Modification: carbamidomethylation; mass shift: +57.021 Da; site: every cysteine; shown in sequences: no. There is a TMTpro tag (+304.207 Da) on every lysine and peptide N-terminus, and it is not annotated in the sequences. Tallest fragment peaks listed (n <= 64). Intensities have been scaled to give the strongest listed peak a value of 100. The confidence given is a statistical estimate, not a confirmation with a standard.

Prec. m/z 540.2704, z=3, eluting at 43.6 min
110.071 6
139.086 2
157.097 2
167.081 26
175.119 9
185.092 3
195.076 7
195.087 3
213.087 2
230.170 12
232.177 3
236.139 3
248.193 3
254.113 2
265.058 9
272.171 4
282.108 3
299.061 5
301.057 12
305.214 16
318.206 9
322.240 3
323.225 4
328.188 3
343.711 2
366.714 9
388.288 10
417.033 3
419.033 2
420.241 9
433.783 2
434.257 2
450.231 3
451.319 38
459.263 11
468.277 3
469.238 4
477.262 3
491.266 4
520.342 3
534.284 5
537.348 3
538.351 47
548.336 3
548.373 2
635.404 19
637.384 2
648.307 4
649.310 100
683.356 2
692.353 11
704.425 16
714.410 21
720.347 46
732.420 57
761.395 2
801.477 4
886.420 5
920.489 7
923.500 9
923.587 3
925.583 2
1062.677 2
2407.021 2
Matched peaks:
ion	m/z
internal PS-CO	157.097
internal PS-H2O	167.081
internal PS	185.092
internal PS[Phospho]	265.058
whole tag	305.214
y3++	318.206
b1	420.241
y5++	450.231
y1	451.319
b2	477.262
y2-H2O	520.342
b3	534.284
y2	538.351
y3	635.404
b4	649.310
a5	692.353
y4-H3PO4	704.425
b5	720.347
y5-H3PO4	801.477
b7-H3PO4	886.420
Sequence: DGGDAPS[Phospho]PSK
How sure: 99%
PTMs: phosphorylation on S7 | Elemental formula: C53[13C]14H110N13[15N]4O26P | Theoretical neutral mass: 1617.7897 Da | Taxon: Mus musculus | Residues whose order the peaks leave open: P6-S7

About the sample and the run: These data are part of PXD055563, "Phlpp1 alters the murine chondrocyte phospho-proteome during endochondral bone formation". The sample was taken from Mus musculus. The sample: material: chondrocytes; extract: phosphopeptide enriched (Fe-NTA); fraction: 11. Proteins were subjected to digestion with trypsin. Spectrometer: Orbitrap Fusion Lumos.